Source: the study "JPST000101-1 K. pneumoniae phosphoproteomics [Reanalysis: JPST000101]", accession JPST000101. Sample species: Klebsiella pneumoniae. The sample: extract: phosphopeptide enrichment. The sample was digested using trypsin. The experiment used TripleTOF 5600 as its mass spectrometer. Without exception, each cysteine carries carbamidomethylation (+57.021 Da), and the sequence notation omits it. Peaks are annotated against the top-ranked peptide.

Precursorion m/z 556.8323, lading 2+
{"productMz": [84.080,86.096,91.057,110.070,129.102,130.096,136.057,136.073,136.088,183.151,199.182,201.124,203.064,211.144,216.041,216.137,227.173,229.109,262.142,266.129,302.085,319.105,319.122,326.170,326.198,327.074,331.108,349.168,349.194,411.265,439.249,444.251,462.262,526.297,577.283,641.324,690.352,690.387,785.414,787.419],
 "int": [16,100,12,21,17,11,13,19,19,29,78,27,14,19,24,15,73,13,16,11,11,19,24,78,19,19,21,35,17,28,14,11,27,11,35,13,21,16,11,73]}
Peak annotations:
262.142: y2
349.168: y3
462.262: y4
577.283: y5
787.419: y7
227.173: b2
129.102: y1-H2O
444.251: y4-H2O
199.182: a2
183.151: int PI-CO
201.124: int IS
203.064: int SD
211.144: int PI
326.170: int PID
84.080: imm(K-NH3)
86.096: imm(L/I)
Match: ILVPIDISDK
Confidence: 0.99
Alternatives: none
Mods: none; Calculated monoisotopic mass: 1111.6489 Da; Error: +1.1 ppm; Matched intensity: 62%; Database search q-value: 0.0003; Species: Klebsiella pneumoniae